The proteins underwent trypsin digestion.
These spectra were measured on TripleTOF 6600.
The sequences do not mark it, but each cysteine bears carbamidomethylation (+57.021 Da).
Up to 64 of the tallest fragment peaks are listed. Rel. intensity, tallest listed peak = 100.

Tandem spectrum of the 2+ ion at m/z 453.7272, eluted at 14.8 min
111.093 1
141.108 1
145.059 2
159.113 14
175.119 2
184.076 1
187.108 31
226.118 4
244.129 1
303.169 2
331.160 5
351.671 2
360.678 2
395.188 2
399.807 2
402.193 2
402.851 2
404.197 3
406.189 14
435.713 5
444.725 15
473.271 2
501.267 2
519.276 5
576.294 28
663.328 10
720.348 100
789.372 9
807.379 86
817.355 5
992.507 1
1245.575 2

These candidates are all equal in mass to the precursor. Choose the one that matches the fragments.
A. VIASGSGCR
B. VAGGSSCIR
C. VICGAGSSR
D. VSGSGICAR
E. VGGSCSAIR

Candidate D.

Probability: 99%
Peak assignments:
159.113	a2
175.119	y1
187.108	b2
226.118	b3-H2O
244.129	b3
303.169	a4
331.160	b4
351.671	y7-H2O++
360.678	y7++
395.188	y8-H2O++
404.197	y8++
406.189	y3
444.725	prec-H2O++
473.271	a6
501.267	b6
519.276	y4
576.294	y5
663.328	y6
720.348	y7
789.372	y8-H2O
807.379	y8